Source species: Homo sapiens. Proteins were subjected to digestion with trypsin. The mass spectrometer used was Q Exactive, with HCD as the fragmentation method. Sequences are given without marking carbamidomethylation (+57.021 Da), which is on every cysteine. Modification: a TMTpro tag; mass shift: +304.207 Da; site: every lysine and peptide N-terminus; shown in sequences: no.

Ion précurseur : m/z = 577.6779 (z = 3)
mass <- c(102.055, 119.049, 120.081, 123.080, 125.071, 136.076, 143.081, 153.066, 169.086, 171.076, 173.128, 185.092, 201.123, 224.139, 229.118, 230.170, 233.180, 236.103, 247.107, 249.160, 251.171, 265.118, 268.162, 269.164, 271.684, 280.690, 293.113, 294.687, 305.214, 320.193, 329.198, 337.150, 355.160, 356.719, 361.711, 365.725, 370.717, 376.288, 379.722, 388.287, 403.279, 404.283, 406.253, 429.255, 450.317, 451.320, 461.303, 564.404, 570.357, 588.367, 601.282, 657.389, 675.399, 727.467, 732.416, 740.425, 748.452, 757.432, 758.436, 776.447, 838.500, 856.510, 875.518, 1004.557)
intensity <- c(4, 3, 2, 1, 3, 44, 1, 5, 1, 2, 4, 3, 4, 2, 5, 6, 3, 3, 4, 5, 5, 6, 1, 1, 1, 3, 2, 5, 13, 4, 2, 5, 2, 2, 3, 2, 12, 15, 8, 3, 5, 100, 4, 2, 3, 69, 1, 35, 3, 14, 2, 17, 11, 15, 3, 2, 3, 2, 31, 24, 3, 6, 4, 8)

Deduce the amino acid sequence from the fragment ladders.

Precursor m/z = 577.6779, charge = 3+, neutral mass = 1730.012 Da.

Start at 19.018 (water plus a proton) and follow the y series from the C-terminus:
y1 451.320: +432.302 = K(+304.21)
y2 564.404: +113.084 = L/I
y3 727.467: +163.063 = Y
y4 856.510: +129.043 = E
MH+ - last y ion: 874.51 = a gap, left open

b fragments, read from the N-terminus, starting with one proton (1.007):
b1 404.283: +403.276 = V with the terminal +304.21
b3 588.367: +184.084 = a gap (could be P + S, in either order)
b4 675.399: +87.032 = S
b5 776.447: +101.048 = T
b6 875.518: +99.071 = V
b7 1004.557: +129.039 = E
MH+ less water exceeds the last b ion by 708.45, corresponding to a gap, left open

Reading, N- to C-terminus: V<gap 184.084>STVEYLK (unresolved stretches are given as masses). L is written for L/I.

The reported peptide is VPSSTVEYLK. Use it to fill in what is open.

184.084: PS, 184.085 by calculation
Its calculated mass is 1730.011 Da, and the precursor gives 1730.012.

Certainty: 0.99
Explained peaks:
- 102.055: E immonium
- 136.076: Y immonium
- 173.128: int TV-CO
- 185.092: int PS
- 201.123: int TV
- 229.118: int VE
- 265.118: int EY-CO
- 293.113: int EY
- 305.214: intact tag
- 376.288: a1
- 404.283: b1
- 451.320: y1
- 564.404: y2
- 570.357: b3-H2O
- 588.367: b3
- 601.282: int PSSTVE
- 657.389: b4-H2O
- 675.399: b4
- 727.467: y3
- 748.452: a5
- 758.436: b5-H2O
- 776.447: b5
- 838.500: y4-H2O
- 856.510: y4
- 875.518: b6
- 1004.557: b7